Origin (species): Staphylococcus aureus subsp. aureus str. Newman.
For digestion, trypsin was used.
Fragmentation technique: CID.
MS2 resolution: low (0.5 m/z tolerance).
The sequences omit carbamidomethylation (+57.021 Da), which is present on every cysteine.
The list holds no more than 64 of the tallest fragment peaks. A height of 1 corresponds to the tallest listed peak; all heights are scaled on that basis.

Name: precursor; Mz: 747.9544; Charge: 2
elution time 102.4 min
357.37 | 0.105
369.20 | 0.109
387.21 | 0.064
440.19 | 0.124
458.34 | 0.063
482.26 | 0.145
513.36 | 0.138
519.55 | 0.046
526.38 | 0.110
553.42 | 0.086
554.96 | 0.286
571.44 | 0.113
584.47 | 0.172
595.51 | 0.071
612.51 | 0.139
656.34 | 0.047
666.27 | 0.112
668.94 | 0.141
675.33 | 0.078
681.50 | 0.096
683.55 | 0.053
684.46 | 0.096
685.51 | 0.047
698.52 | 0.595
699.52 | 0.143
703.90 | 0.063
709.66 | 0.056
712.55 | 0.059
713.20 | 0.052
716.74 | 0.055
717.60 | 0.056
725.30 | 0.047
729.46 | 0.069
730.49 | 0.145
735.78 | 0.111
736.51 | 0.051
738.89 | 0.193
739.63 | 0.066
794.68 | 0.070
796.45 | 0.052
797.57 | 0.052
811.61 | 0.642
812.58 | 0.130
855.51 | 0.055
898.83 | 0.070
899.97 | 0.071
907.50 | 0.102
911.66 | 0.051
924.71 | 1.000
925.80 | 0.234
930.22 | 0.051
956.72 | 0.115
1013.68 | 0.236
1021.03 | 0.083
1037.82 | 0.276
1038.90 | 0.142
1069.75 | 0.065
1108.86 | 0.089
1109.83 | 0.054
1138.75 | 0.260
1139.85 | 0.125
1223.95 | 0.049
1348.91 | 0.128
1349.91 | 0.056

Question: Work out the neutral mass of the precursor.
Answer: Taking the proton mass 1.00728 off the m/z and then multiplying by 2 gives 1493.894 Da.

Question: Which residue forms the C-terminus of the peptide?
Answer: That is lysine (K).

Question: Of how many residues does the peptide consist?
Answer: Its length is 14 residues.

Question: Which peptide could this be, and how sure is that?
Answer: ASLDAILLNARPIK 99%

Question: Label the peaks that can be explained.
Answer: 357.37 [y3], 513.36 [y4], 584.47 [y5], 698.52 [y6], 811.61 [y7], 924.71 [y8], 1037.82 [y9], 519.55 [y9²⁺], 1108.86 [y10], 554.96 [y10²⁺], 1223.95 [y11], 612.51 [y11²⁺], 668.94 [y12²⁺], 712.55 [y13²⁺], 387.21 [b4], 458.34 [b5], 571.44 [b6], 684.46 [b7], 797.57 [b8], 911.66 [b9], 1138.75 [b11], 1348.91 [b13], 681.50 [y6-NH3], 369.20 [b4-H2O], 553.42 [b6-H2O], 738.89 [precursor-H2O²⁺], 685.51 [b7 13C], 699.52 [y6 13C], 812.58 [y7 13C], 925.80 [y8 13C], 1038.90 [y9 13C], 1109.83 [y10 13C], 1139.85 [b11 13C], 1349.91 [b13 13C]

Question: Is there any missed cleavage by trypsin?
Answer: No, none.

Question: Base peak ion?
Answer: The signal at m/z 924.71 corresponds to y8, namely the last 8 residues (LLNARPIK), charge 1+.